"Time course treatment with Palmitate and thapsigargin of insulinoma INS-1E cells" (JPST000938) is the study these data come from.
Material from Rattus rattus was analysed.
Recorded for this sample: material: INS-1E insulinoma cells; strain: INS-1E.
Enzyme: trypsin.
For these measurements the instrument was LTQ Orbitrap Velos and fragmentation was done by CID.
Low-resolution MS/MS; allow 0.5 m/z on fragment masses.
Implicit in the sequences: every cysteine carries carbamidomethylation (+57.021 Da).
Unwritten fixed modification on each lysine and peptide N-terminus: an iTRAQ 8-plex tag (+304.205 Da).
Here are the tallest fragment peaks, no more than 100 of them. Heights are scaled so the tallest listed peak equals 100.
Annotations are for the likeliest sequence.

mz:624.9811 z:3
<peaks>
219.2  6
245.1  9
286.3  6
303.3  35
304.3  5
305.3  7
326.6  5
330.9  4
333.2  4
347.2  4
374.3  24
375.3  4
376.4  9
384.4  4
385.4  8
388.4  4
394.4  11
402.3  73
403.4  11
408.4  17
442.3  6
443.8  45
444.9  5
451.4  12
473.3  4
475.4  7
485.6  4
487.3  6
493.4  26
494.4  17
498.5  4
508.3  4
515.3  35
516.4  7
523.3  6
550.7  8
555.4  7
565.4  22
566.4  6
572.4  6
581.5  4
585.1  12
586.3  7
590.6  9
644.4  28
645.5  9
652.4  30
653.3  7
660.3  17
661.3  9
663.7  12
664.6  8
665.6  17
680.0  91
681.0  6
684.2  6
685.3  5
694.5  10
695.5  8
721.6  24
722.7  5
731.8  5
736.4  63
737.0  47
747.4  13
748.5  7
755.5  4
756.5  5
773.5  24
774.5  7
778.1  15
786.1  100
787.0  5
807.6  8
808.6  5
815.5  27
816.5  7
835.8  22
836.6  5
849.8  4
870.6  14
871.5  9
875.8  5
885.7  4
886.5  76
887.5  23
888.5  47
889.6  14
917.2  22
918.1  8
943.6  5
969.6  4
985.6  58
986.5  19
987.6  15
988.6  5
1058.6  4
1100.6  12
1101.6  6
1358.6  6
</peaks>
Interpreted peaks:
mz,ion
303.3,y2 +QR
402.3,y3 +V
515.3,y4 +L
644.4,y5 +E
773.5,y6 +E
888.5,y7 +D
1058.6,y9 +AV
376.4,b1 +A
523.3,b2 +M[Oxidation]
652.4,b3 +E
815.5,b4 +Y
408.4,b4²⁺
886.5,b5 +A
443.8,b5²⁺
985.6,b6 +V
493.4,b6²⁺
1100.6,b7 +D
680.0,b9²⁺ +EE
736.4,b10²⁺ +L
786.1,b11²⁺ +V
286.3,y2-NH3
384.4,y3-H2O
755.5,y6-H2O
756.5,y6-NH3
969.6,y8-H2O
403.4,y3 13C
516.4,y4 13C
645.5,y5 13C
653.3,b3 13C
774.5,y6 13C
816.5,b4 13C
887.5,b5 13C
889.6,y7 13C
986.5,b6 13C
1101.6,b7 13C
Likeliest peptide: AM[Oxidation]EYAVDEELVQR [very high, 99%]
Mods: oxidation on M2
Molecular formula: C73[13C]7H129N20[15N]O28S
Monoisotopic mass: 1871.9242 Da
Precursor mass error: -1.4 ppm
Intensity explained: 61%
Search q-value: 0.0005
Order not shown by the fragments: Q12-R13